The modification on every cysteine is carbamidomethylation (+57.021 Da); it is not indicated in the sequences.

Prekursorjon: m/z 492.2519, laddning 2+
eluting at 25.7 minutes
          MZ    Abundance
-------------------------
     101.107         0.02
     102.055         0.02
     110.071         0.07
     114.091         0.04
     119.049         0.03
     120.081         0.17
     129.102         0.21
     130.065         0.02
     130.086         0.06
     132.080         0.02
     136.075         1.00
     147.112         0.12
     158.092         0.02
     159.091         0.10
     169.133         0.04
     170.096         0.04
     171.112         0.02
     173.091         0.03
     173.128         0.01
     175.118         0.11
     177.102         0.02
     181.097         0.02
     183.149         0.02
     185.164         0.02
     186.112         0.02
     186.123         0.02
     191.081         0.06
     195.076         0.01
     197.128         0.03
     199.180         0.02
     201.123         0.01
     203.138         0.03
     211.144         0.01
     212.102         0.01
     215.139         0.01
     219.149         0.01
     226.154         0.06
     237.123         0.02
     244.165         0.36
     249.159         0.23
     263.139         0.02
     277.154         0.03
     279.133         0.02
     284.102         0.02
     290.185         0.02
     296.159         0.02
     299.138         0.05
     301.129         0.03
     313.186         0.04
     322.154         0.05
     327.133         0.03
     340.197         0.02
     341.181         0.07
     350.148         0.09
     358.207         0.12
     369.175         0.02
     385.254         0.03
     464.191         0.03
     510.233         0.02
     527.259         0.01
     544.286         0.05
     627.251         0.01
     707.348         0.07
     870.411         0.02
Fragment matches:
147.112  y1 +K
244.165  y2 +P
358.207  y3 +N
544.286  y4 +W
707.348  y5 +Y
870.411  y6 +Y
277.154  b2 +LY
129.102  y1-H2O
130.086  y1-NH3
226.154  y2-H2O
340.197  y3-H2O
341.181  y3-NH3
527.259  y4-NH3
249.159  a2
212.102  internal-NP
299.138  internal-YY-CO
301.129  internal-WN
322.154  internal-YW-CO
327.133  internal-YY
350.148  internal-YW
464.191  internal-YWN
627.251  internal-YYWN
101.107  K immonium
136.075  Y immonium
159.091  W immonium
Top candidate: LYYWNPK, probability 99%
Mods: none
Elemental formula: C50H66N10O11
Error: -2.0 ppm
Share of listed intensity explained: 71%
Cleavages seen: 6 of 6
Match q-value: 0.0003
Order not shown by the fragments: none

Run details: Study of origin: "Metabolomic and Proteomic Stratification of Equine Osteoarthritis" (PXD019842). Origin (species): Equus caballus. Conditions of this sample: material: synovial fluid; extract: ProteoMiner depleted. Digested with trypsin. Instrument | Q Exactive.